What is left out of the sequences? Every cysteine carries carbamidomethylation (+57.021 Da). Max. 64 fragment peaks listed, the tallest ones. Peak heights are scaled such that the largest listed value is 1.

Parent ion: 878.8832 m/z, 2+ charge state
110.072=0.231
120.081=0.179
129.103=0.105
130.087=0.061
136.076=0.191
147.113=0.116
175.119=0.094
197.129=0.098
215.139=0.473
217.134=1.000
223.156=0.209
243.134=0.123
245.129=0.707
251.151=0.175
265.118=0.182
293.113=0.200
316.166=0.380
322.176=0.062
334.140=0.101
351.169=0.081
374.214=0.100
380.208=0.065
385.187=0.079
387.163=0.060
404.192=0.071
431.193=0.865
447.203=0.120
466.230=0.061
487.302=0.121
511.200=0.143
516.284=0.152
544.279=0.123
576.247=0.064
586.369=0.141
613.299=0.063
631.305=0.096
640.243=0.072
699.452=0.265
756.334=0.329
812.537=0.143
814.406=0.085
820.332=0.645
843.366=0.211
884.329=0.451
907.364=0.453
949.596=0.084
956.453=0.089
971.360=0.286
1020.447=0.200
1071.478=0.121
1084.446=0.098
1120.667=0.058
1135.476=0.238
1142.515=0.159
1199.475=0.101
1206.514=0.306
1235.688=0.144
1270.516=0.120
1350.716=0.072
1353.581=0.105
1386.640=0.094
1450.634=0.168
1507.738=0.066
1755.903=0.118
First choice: EIPFADLSPM[Oxidation]ECGM[Oxidation]K
Match probability: 0.99
Mods: oxidation on M10 and oxidation on M14
Molecular formula: C74H117N17O26S3
Precursor mass error: +0.0 ppm
Backbone bonds with an ion: 10 of 14
Precursor neutral mass: 1755.752 Da
Residues whose order the peaks leave open: E1-I2, P3-F4, P9-M10, G13-M14
Peak labels: 147.113 y1; 351.169 y3; 511.200 y4; 640.243 y5; 884.329 y7; 971.360 y8; 1084.446 y9; 1199.475 y10; 1270.516 y11; 243.134 b2; 129.103 y1-18; 130.087 y1-17; 334.140 y3-17; 447.203 y4-64; 576.247 y5-64; 820.332 y7-64; 907.364 y8-64; 1020.447 y9-64; 1135.476 y10-64; 1206.514 y11-64; 1353.581 y12-64; 1450.634 y13-64; 322.176 b3-18; 215.139 a2; 120.081 imm. F

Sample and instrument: Species listed for the study: Spodoptera frugiperda and Trichoplusia ni. The sample: strain: Sf21; material: cells; extract: tryptic peptides, high pH reversed-phase prefractionated; method: MaxQuant Andromeda peak list, HCD FTMS. Digestion enzyme: trypsin. Processing: isotope clusters collapsed and converted to charge 1; other peaks left as measured.